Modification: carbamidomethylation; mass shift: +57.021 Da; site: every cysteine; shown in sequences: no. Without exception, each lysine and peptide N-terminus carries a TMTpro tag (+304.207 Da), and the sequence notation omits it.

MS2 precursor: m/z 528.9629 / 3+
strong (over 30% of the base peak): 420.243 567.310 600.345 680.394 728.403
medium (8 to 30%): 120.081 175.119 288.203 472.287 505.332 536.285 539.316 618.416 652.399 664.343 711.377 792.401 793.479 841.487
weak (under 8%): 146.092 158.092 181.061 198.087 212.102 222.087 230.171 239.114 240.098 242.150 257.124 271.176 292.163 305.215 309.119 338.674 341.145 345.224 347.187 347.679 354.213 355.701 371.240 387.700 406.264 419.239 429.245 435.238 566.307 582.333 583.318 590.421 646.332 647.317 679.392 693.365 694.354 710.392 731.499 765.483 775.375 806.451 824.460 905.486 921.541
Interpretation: DFLLQQTM(+15.99)LR, 99%
Modifications: oxidation on M8; Formula: C64[13C]7H118N16[15N]2O20S; Mass error: +0.2 ppm; Matched intensity: 76%; Backbone bonds with an ion: 9 of 9; Protein: Lactoylglutathione lyase (GLO1, Q04760); Position in protein: 29-38; Residues whose order the peaks leave open: none
Peak annotations:
120.081	immonium F
158.092	y1-NH3+
175.119	y1+
242.150	int(LQ)
257.124	int(QQ)
271.176	y2-NH3+
288.203	y2+
305.215	intact tag
371.240	y3-CH4SO+
387.700	y6-H2O++
420.243	b1+
435.238	y3+
472.287	y4-CH4SO+
536.285	y4+
539.316	a2+
567.310	b2+
583.318	y9++
600.345	y5-CH4SO+
646.332	y5-H2O+
647.317	y5-NH3+
652.399	a3+
664.343	y5+
680.394	b3+
728.403	y6-CH4SO+
765.483	a4+
775.375	y6-NH3+
792.401	y6+
793.479	b4+
841.487	y7-CH4SO+
905.486	y7+
921.541	b5+

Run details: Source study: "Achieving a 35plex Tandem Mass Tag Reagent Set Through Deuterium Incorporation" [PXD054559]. Sample origin: Homo sapiens. Recorded for this sample: material: cells. The peptides come from proteins digested with trypsin. Fragmentation used: HCD.